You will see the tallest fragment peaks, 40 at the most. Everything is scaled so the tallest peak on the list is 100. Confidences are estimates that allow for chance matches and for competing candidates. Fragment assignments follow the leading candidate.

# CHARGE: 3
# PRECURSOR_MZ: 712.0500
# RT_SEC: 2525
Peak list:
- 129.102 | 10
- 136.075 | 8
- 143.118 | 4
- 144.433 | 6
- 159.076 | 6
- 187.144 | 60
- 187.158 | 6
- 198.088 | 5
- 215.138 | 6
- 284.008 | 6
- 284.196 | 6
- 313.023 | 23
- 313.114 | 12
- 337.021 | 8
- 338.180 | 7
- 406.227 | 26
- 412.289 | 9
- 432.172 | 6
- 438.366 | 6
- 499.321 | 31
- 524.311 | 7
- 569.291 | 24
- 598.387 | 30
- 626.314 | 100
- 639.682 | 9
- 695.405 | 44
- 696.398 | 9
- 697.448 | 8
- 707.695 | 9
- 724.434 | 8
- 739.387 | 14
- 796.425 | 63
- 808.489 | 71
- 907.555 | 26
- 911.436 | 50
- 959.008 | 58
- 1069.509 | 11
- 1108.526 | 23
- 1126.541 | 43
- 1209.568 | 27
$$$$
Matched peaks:
406.227 → y4
569.291 → y5
626.314 → y6
739.387 → y7
796.425 → y8
911.436 → y9
1069.509 → y11
1126.541 → y12
695.405 → b6
808.489 → b7
907.555 → b8
959.008 → b19(2+)
129.102 → y1-18
1108.526 → y12-18
1209.568 → y13-18
524.311 → b10-18(2+)
159.076 → internal TG
284.196 → internal VAI
136.075 → Y immonium
Top candidate: RPDRVAIVTGGTDGIGYSTAK
Match probability: 0.90
Mods: none; Intensity explained: 70%; Backbone bonds with an ion: 12 of 20; Species: Homo sapiens; Order not shown by the fragments: R1-A6, G11-T12, S18-T19, A20-K21

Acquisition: The sample under study is from Homo sapiens. Fragmented using HCD.